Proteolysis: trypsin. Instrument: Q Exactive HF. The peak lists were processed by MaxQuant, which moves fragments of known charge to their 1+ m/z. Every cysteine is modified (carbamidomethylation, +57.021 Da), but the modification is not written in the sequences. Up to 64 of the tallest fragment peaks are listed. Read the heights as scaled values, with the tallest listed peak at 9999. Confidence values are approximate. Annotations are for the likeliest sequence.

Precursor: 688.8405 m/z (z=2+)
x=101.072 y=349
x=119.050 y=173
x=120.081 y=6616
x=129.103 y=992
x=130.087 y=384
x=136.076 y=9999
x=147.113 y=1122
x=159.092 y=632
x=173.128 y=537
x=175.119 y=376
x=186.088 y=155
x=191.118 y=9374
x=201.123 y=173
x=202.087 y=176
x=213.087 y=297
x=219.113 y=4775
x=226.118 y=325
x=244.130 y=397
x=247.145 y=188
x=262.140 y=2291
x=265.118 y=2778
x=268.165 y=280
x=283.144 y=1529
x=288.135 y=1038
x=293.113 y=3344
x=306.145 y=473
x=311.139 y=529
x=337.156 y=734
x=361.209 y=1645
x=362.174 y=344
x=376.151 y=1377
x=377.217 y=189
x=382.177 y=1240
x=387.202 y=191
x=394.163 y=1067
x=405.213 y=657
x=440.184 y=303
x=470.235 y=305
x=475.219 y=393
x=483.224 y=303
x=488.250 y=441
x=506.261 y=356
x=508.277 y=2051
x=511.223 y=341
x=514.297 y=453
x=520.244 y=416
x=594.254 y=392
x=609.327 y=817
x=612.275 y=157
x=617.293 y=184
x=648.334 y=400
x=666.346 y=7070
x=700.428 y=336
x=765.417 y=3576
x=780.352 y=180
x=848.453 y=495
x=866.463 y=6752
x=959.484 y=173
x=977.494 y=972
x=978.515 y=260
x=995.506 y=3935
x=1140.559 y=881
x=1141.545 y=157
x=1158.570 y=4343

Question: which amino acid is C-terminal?
It is lysine (K).

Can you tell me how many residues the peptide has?
Length: 12 residues.

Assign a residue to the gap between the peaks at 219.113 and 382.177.
The gap comes to 163.064. The residue that fits is tyrosine (Y), residue mass 163.063.

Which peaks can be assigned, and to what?
imm F 120.08; y1-H2O 129.10; y1-NH3 130.09; imm Y 136.08; y1 147.11; TV-CO internal 173.13; a2 191.12; TV internal 201.12; b2 219.11; y2-H2O 244.13; FV internal 247.15; y2 262.14; YE-CO internal 265.12; FY-CO internal 283.14; GTF-H2O internal 288.14; YE internal 293.11; GTF internal 306.15; FY internal 311.14; y3 361.21; FVD internal 362.17; YET-H2O internal 376.15; b3 382.18; YET internal 394.16; VGTF internal 405.21; FYE internal 440.18; a4 483.22; y4 508.28; b4 511.22; b5-H2O 594.25; y5 609.33; y6-H2O 648.33; y6 666.35; y7 765.42; y8-H2O 848.45; y8 866.46; y9-H2O 977.49; y9 995.51; y10-H2O 1140.56; y10-NH3 1141.55; y10 1158.57

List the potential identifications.
#1 AFYETVGTFVDK - very strong

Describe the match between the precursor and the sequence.
That is an error of +0.3 ppm, since the calculated m/z is 688.8403.

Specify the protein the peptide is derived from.
NADH-ubiquinone oxidoreductase 78 kDa subunit, mitochondrial (BJF96_g251, A0AA44WU92), residues 493 to 504 (other genes whose proteins hold it: 1).

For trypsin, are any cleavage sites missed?
None were missed.

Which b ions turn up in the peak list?
b2, b3 and b4.